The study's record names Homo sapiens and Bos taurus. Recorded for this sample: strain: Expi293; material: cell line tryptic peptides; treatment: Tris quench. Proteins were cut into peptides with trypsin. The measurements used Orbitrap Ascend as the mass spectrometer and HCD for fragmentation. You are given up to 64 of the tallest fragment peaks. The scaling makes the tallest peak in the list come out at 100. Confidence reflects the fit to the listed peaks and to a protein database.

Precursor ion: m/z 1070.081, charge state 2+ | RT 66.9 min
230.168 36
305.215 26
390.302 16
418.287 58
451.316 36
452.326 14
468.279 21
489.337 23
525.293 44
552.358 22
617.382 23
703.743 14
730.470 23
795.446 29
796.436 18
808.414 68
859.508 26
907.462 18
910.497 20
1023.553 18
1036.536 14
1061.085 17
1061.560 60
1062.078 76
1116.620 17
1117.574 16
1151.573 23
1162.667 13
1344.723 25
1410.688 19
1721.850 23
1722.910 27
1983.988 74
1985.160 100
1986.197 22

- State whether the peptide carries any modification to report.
  Yes, list a TMTpro tag on the N-terminus and a TMTpro tag on K13.

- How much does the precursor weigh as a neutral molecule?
  Take the m/z, subtract 1.00728, multiply what remains by 2, and you get 2138.147 Da.

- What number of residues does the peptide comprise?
  It contains 13 residues.

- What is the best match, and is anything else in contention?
  [TMTpro]-IAQLEEQLDNETK[TMTpro] (prob. 0.99)

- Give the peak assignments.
  390.302 a1 | 418.287 b1 | 451.316 y1 | 489.337 b2 | 552.358 y2 | 617.382 b3 | 730.470 b4 | 795.446 y4 | 859.508 b5 | 910.497 y5 | 1023.553 y6 | 1061.085 prec-H2O^2 | 1061.560 prec-NH3^2 | 1116.620 b7 | 1344.723 b9 | 1721.850 y12

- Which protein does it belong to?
  Myosin-9 (MYH9, P35579, Homo sapiens), residues 1816 to 1828 (not unique: other genes encoding it, 2).

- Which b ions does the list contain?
  b1, b2, b3, b4, b5, b7 and b9.

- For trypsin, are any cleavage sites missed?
  The peptide contains none.

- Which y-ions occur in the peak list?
  y1, y2, y4, y5, y6 and y12.